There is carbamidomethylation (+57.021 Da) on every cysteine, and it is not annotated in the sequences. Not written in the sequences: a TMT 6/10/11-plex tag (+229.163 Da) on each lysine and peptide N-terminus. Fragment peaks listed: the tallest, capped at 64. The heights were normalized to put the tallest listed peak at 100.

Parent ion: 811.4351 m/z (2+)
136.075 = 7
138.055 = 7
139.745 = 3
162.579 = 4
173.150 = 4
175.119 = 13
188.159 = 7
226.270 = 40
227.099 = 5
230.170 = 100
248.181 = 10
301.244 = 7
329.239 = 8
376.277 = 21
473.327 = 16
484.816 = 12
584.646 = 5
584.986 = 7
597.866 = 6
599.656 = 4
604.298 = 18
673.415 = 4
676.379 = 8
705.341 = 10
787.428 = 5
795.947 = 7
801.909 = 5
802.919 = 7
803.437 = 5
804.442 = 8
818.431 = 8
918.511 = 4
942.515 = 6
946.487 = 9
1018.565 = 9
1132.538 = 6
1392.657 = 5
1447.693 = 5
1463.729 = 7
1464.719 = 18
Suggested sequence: VCDTLQGENK
Confidence in the match: 99%
Competing matches: none
Modifications: only the fixed ones | Elemental formula: C62[13C]8H118N16[15N]2O23S | Monoisotopic mass: 1620.8547 Da | Share of listed intensity explained: 51% | From protein: Golgin subfamily B member 1 (GOLGB1, Q14789) | Organism: Homo sapiens | Observed mass: 1620.856 Da | Residues the ladder does not order: C2-D3, G7-E8
Fragment matches:
136.075 = 7 [?]
138.055 = 7 [?]
139.745 = 3 [?]
162.579 = 4 [?]
173.150 = 4 [?]
175.119 = 13 [?]
188.159 = 7 [?]
226.270 = 40 [?]
227.099 = 5 [?]
230.170 = 100 [whole tag]
248.181 = 10 [?]
301.244 = 7 [a1]
329.239 = 8 [b1]
376.277 = 21 [y1]
473.327 = 16 [?]
484.816 = 12 [?]
584.646 = 5 [?]
584.986 = 7 [?]
597.866 = 6 [?]
599.656 = 4 [?]
604.298 = 18 [b3]
673.415 = 4 [?]
676.379 = 8 [y4]
705.341 = 10 [b4]
787.428 = 5 [y5-NH3]
795.947 = 7 [?]
801.909 = 5 [?]
802.919 = 7 [p-NH3 2+]
803.437 = 5 [?]
804.442 = 8 [y5]
818.431 = 8 [b5]
918.511 = 4 [?]
942.515 = 6 [?]
946.487 = 9 [b6]
1018.565 = 9 [y7]
1132.538 = 6 [b8]
1392.657 = 5 [?]
1447.693 = 5 [?]
1463.729 = 7 [?]
1464.719 = 18 [?]

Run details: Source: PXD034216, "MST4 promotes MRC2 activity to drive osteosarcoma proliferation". Material from Homo sapiens was analysed. Sample conditions: strain: SaOS-2; material: osteosarcoma cells; tmt mix: MST4 overexpression and empty vector control, three replicates each. Proteolytic enzyme: trypsin. The peptide ions were fragmented by HCD; the mass spectrometer was Orbitrap Fusion.